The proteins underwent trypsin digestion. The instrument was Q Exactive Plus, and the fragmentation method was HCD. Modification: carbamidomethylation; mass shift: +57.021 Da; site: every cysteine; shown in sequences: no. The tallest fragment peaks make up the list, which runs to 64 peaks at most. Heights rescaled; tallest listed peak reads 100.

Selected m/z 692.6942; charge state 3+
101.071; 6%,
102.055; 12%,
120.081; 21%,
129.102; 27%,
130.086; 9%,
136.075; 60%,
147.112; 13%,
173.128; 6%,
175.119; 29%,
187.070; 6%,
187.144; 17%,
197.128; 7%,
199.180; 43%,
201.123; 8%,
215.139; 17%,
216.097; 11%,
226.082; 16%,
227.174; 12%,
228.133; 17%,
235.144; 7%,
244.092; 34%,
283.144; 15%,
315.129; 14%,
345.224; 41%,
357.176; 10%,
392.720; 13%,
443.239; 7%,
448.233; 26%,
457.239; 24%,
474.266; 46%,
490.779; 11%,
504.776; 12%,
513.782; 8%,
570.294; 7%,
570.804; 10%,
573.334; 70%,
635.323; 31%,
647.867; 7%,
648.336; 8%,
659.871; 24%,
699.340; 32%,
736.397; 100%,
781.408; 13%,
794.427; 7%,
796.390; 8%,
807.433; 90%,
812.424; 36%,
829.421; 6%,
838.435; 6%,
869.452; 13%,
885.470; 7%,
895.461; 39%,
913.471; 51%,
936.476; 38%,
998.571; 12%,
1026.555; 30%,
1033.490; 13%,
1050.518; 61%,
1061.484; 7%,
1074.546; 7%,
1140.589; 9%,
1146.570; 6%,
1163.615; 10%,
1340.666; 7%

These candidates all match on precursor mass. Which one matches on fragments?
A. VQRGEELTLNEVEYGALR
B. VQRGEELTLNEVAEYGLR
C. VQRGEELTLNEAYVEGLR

Option C.

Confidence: confident
Peaks accounted for: 101.071 immonium Q, 102.055 immonium E, 136.075 immonium Y, 175.119 y1, 187.070 int GE, 187.144 int LT-CO, 197.128 int LT-H2O, 215.139 int LT, 216.097 int NE-CO, 226.082 int NE-H2O, 228.133 b2, 244.092 int NE, 315.129 int NEA, 345.224 y3, 357.176 int LNE, 448.233 b8-H2O 2+, 457.239 b8 2+, 474.266 y4, 504.776 b9-H2O 2+, 513.782 b9 2+, 570.294 b5, 570.804 b10 2+, 573.334 y5, 635.323 b11 2+, 699.340 b6, 736.397 y6, 807.433 y7, 812.424 b7, 895.461 b8-H2O, 913.471 b8, 936.476 y8, 1026.555 b9, 1033.490 y9-NH3, 1050.518 y9, 1140.589 b10, 1146.570 y10-NH3, 1340.666 b12